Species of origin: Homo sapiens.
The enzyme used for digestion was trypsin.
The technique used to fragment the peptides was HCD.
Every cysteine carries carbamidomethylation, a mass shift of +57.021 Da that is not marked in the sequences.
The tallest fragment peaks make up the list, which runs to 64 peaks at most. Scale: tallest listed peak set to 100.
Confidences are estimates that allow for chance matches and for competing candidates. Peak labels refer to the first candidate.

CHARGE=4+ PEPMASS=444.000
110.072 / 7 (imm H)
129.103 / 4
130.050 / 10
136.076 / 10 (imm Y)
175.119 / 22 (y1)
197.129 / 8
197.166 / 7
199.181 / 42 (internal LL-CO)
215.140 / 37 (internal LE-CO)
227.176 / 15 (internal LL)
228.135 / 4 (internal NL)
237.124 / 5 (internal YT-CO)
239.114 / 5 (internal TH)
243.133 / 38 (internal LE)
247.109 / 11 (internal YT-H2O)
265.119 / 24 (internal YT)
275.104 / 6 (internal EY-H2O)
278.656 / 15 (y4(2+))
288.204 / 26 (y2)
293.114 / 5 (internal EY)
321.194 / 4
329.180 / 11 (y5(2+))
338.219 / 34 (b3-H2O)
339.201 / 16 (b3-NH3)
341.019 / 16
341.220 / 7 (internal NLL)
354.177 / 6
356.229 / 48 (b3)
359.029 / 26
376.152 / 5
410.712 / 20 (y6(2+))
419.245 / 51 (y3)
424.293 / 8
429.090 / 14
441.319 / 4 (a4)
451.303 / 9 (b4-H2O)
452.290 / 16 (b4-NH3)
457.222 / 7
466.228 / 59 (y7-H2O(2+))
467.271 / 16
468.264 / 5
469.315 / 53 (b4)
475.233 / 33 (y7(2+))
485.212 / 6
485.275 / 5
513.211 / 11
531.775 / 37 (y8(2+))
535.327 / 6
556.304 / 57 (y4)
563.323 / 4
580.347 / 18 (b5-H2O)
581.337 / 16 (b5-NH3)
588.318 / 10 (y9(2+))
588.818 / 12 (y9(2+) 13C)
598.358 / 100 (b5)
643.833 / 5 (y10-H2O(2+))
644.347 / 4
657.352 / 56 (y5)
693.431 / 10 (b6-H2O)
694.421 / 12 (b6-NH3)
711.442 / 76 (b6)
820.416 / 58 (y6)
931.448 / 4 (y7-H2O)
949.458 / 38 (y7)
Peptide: KNLLELIEYTHMLR
Probability: 99%
Molecular formula: C80H133N21O22S | Measured neutral mass: 1771.971 Da | Order not fixed by the main ion series: K1-L3